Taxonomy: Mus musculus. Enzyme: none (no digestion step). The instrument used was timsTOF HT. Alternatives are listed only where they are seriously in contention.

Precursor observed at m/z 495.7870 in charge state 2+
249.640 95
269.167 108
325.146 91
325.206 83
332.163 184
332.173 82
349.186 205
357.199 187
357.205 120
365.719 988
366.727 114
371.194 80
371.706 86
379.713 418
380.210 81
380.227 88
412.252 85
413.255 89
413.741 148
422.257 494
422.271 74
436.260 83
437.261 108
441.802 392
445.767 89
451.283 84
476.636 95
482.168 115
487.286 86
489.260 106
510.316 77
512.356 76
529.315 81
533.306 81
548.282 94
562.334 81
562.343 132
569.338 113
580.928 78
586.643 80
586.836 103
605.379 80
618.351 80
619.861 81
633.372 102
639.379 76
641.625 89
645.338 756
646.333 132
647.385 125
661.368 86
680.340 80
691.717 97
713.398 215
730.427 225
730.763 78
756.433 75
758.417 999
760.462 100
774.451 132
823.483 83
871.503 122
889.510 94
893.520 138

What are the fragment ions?
332.163: b3; 349.186: int YKG; 371.194: b7-NH3++; 379.713: b7++; 436.260: b8++; 645.338: b6; 730.427: a7; 758.417: b7; 871.503: b8; 893.520: y8

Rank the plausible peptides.
  PAYKGQILT, 0.99

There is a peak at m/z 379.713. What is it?
The annotation at m/z 379.713 is b7++, which stands for the first 7 residues (PAYKGQI), charge 2+.

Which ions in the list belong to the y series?
y8.

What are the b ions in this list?
b3, b6, b7 and b8.